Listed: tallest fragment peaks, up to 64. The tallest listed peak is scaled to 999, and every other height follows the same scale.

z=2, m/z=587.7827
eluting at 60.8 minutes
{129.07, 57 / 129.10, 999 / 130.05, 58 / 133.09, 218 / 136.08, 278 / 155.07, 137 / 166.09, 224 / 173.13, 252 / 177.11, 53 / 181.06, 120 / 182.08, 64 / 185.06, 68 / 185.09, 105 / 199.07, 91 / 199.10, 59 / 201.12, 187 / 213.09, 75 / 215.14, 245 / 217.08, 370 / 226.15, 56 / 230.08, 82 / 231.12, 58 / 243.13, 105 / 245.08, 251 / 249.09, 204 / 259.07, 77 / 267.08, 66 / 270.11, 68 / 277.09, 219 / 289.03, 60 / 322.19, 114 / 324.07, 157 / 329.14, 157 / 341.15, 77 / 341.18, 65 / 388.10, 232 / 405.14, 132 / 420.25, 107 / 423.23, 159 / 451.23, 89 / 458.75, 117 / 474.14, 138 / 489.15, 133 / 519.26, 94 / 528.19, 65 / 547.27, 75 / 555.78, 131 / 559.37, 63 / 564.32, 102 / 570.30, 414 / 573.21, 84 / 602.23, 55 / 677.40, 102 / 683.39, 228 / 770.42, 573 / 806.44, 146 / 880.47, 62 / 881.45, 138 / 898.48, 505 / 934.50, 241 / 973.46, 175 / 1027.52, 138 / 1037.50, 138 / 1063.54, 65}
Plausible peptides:
1. M(+15.99)EQSLFTRF - 99%
Modifications: oxidation on M1 | Theoretical neutral mass: 1173.5488 Da | Error: +1.7 ppm | Source protein: RNA helicase aquarius (AQR, O60306) | Species: Homo sapiens | Neutral mass: 1173.551 Da
Fragment ions: {"770.42": "y6", "898.48": "y7", "570.30": "y4", "683.39": "y5", "166.09": "y1", "277.09": "b2", "249.09": "a2", "423.23": "y3", "881.45": "y7-NH3", "1027.52": "y8", "405.14": "b3", "555.78": "prec-CH4SO^2", "322.19": "y2", "341.15": "b3-CH4SO", "259.07": "b2-H2O", "213.09": "b2-CH4SO", "880.47": "y7-H2O"}

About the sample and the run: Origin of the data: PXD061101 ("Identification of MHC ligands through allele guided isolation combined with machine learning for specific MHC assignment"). The sample originates from Homo sapiens. Sample conditions: strain: LP-1; material: cell line MHC class I immunopeptides; extract: sequential acetonitrile elution (mix). The samples were not digested with a protease. Run on Q Exactive, fragmented with HCD.